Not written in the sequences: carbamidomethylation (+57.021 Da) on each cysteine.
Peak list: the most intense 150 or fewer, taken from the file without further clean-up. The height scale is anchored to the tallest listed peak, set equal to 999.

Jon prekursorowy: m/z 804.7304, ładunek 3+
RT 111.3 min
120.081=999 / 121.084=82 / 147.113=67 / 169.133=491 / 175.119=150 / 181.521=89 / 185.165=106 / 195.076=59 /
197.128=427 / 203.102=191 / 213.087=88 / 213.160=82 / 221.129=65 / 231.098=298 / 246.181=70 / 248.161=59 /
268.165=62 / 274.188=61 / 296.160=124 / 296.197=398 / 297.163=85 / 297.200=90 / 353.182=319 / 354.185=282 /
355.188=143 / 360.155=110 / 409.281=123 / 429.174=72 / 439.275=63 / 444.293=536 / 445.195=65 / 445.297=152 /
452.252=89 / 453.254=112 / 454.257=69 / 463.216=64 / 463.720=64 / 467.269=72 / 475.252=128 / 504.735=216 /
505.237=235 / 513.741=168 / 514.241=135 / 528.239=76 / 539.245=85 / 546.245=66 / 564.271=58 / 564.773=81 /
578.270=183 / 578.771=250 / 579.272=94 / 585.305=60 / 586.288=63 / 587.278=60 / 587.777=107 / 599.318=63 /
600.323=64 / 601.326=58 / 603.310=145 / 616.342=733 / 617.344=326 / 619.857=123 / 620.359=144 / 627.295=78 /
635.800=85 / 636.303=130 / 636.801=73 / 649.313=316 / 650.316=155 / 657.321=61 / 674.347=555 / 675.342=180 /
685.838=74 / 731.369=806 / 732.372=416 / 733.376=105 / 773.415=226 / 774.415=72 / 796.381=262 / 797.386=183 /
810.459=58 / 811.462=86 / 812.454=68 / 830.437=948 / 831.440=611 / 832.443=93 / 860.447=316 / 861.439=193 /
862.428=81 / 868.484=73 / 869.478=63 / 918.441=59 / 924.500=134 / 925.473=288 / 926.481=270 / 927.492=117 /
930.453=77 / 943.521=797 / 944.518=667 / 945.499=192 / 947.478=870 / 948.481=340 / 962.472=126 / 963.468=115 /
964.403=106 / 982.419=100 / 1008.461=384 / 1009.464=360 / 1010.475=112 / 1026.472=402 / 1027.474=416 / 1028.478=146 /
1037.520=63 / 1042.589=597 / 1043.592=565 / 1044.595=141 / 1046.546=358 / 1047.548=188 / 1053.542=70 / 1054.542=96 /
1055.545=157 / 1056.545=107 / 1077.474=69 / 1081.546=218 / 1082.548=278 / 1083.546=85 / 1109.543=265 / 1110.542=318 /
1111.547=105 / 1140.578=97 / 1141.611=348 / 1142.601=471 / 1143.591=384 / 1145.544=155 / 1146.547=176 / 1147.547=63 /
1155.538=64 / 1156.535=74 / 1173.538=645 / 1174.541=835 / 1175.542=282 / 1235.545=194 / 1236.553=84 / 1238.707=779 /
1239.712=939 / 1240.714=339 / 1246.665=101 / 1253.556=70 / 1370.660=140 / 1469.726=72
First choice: TEVDTFN[+0.9840]SSLASLVSSVAQNDVK, 95%
Formula: C102H166N26O41
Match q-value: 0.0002
From protein: Maintenance of Photosystem II under High light 2 C-terminal domain-containing protein (KIW84_041312, A0A9D4X9L1)
Protein positions: 164-186
Organism: Pisum sativum
Residues whose order the peaks leave open: T1-E2, V3-D4, F6-A11, N20-D21
Assignments: 120.081 -> imm(F), 121.084 -> imm(F) 13C, 147.113 -> y_1+, 203.102 -> a_2+, 213.087 -> b_2-H2O+, 231.098 -> b_2+, 246.181 -> y_2+, 429.174 -> int(AQND), 445.195 -> b_4+, 463.216 -> int(VDTF), 475.252 -> y_4+, 546.245 -> b_5+, 585.305 -> y_5-H2O+, 586.288 -> y_5-NH3+, 603.310 -> y_5+, 657.321 -> y_6-NH3+, 674.347 -> y_6+, 773.415 -> y_7+, 774.415 -> y_7+ 13C, 860.447 -> y_8+, 930.453 -> y_9-NH3+, 947.478 -> y_9+, 948.481 -> y_9+ 13C, 1046.546 -> y_10+, 1047.548 -> y_10+ 13C, 1077.474 -> b_10-H2O+, 1082.548 -> y_21-H2O++, 1141.611 -> y_11-H2O+, 1142.601 -> y_11-NH3+, 1235.545 -> b_12-H2O+, 1236.553 -> b_12-H2O+ 13C, 1246.665 -> y_12+, 1253.556 -> b_12+

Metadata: The sample derives from Lathyrus oleraceus. Sample conditions: material: chloroplast membrane fraction; extract: sucrose gradient membrane fraction, in-gel tryptic digest. Digestion protease: trypsin. Recorded on Orbitrap Eclipse.